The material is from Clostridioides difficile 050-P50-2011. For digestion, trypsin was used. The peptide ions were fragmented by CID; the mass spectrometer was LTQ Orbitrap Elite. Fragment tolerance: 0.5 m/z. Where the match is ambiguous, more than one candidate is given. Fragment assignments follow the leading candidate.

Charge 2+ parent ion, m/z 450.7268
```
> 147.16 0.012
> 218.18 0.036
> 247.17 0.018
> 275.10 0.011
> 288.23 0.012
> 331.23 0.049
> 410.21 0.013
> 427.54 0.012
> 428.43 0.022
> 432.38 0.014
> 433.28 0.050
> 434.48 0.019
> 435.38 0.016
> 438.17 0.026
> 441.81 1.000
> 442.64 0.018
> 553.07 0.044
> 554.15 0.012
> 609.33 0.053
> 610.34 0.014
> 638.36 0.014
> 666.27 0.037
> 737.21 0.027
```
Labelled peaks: y(2) (218.18); y(3) (331.23); y(5) (609.33); y(4)-H2O (428.43); b(3)-NH3 (438.17); b(4)-NH3 (553.07); b(5)-NH3 (666.27); b(6)-NH3 (737.21); precursor-H2O++ (441.81); b(4)-NH3 isotope (554.15); y(5) isotope (610.34)
Best match: QYYDLAK
ID confidence: 99%
Formula: C42H61N9O13 | Monoisotopic mass: 899.4389 Da | Share of listed intensity explained: 86% | Measured neutral mass: 899.439 Da